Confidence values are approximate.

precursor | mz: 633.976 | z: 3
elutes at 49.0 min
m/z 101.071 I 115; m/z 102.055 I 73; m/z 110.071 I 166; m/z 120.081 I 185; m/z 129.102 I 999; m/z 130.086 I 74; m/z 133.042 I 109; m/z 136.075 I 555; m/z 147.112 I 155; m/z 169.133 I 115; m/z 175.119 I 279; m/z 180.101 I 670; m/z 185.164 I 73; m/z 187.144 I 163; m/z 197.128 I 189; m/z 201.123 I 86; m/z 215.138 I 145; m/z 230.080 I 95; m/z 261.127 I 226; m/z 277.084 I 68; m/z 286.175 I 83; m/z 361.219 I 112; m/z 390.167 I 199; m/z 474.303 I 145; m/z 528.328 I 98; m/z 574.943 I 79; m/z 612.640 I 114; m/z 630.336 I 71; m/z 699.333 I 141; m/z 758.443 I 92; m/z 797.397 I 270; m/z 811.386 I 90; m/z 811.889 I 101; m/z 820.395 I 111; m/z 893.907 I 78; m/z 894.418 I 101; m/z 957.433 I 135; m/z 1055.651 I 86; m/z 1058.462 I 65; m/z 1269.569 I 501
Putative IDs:
1. LM[Oxidation]ELKPNTC[Carbamidomethyl]YC[Carbamidomethyl]LSVR | firm
PTMs: oxidation on M2, carbamidomethylation on C9 and carbamidomethylation on C11; Cleavages seen: 11 of 14; Source protein: Fibronectin type III domain-containing protein 8 (FNDC8, Q8TC99); Residues: 245-259; Species: Homo sapiens; Neutral mass: 1898.906 Da; Order taken from the database: P6-N7, Y10-C11, S13-V14
Assigned peaks: 175.119 is y1; 361.219 is y3; 474.303 is y4; 797.397 is y6; 957.433 is y7; 1058.462 is y8; 1269.569 is y10; 699.333 is y11++; 820.395 is y13++; 893.907 is y14++; 261.127 is b2; 390.167 is b3; 811.386 is y13-H2O++; 811.889 is y13-NH3++; 197.128 is b2-CH4SO; 612.640 is precursor-CH4SO+++; 201.123 is int. LS; 277.084 is int. M[Oxidation]E; 102.055 is imm E; 133.042 is imm C(cam); 136.075 is imm Y

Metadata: Sample organism: Homo sapiens. Sample conditions: material: ejaculated spermatozoa. Proteins were digested with trypsin. Fragment ions were generated by HCD.